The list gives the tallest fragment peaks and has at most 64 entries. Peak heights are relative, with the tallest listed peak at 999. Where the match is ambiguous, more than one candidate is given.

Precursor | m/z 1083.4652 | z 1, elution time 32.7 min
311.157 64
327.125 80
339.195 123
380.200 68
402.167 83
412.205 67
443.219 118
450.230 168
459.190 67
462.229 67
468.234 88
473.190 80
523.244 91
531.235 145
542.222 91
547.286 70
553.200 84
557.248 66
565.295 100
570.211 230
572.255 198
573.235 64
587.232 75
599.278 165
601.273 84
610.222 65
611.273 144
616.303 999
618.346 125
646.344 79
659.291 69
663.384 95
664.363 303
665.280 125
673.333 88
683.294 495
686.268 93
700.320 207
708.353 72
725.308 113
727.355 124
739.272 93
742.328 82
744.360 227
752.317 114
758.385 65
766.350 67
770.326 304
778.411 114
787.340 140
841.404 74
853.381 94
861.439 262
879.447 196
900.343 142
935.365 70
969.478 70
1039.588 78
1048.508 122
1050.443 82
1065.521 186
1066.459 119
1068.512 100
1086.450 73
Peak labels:
mz,ion
611.273,y5
473.190,b4
587.232,b5 +N
700.320,b6 +L
787.340,b7 +S
570.211,b5-NH3
683.294,b6-NH3
770.326,b7-NH3
443.219,int. SQNL
Best hit: QESQNLSMF [almost certain, 99%]
Chemical formula: C45H70N12O17S | Monoisotopic mass: 1082.4703 Da | Precursor error: -11.4 ppm | Matched intensity: 21%

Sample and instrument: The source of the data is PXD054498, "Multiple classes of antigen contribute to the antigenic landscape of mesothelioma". The biological material was derived from Homo sapiens. These are peptides measured without any protease digest. Spectra from Bruker Daltonics timsTOF series.